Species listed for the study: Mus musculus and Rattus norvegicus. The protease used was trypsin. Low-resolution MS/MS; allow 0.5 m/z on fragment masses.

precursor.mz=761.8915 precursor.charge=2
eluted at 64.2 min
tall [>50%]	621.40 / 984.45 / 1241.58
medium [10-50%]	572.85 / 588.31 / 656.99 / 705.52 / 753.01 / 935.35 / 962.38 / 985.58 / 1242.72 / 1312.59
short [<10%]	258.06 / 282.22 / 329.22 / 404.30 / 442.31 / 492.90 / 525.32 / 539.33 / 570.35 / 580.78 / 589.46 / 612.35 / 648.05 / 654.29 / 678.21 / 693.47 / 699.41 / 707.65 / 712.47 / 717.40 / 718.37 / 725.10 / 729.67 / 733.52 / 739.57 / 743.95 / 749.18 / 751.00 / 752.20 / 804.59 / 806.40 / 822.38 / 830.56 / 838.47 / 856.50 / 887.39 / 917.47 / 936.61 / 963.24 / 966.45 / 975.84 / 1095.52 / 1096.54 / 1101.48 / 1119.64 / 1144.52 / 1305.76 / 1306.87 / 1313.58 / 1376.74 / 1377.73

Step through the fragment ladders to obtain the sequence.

The precursor has m/z 761.8915 and charge 2+, which gives a neutral mass of 1521.768 Da.

y series read C-terminus first; origin at water plus a proton (19.018):
y? 404.30: +385.28 = a gap, left open
y? 588.31: +184.01 = a gap that could be A + L/I, or P + S
y? 717.40: +129.09 = E
y? 830.56: +113.16 = L/I
y? 887.39: +56.83 = G
y? 984.45: +97.06 = P
y? 1144.52: +160.07 = C(+57.02)
y? 1241.58: +97.06 = P
y? 1312.59: +71.01 = A
The last y ion falls 210.19 short of MH+, which corresponds to a gap that could be L/I + P

b series from the N-terminal end, starting value H+ (1.007):
b? 282.22: +281.21 = a gap, left open
b? 539.33: +257.11 = a gap that could be A + W, or C(+57.02) + P, or E + K/Q, or R + T
b? 693.47: +154.14 = a gap that could be G + P
b? 806.40: +112.93 = L/I
b? 935.35: +128.95 = E
b? 1119.64: +184.29 = a gap that could be A + L/I, or P + S
b? 1305.76: +186.12 = W
b? 1376.74: +70.98 = A
Spacing between the final b ion and MH+ minus water: 128.03 = K/Q

Partial sequence: [210.19]APC[Carbamidomethyl]PGLE[184.29]WA(K/Q). Leu and Ile weigh the same, so both are written L.

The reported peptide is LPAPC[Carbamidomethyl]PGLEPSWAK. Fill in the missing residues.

LP accounts for the 210.19 gap (calc. 210.137).
PS accounts for the 184.29 gap (calc. 184.085).
Total: 1521.765 Da calculated, 1521.768 Da from the precursor.

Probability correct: 99%
Fragment annotation: 404.30 [y3+]; 588.31 [y5+]; 717.40 [y6+]; 830.56 [y7+]; 887.39 [y8+]; 984.45 [y9+]; 492.90 [y9++]; 1144.52 [y10+]; 572.85 [y10++]; 1241.58 [y11+]; 621.40 [y11++]; 1312.59 [y12+]; 656.99 [y12++]; 705.52 [y13++]; 282.22 [b3+]; 539.33 [b5+]; 693.47 [b7+]; 806.40 [b8+]; 935.35 [b9+]; 1119.64 [b11+]; 1305.76 [b12+]; 1376.74 [b13+]; 570.35 [y5-H2O+]; 699.41 [y6-H2O+]; 966.45 [y9-H2O+]; 917.47 [b9-H2O+]; 1101.48 [b11-H2O+]; 753.01 [precursor-H2O++]; 589.46 [y5+ 13C]; 985.58 [y9+ 13C]; 1242.72 [y11+ 13C]; 1306.87 [b12+ 13C]; 1313.58 [y12+ 13C]; 1377.73 [b13+ 13C]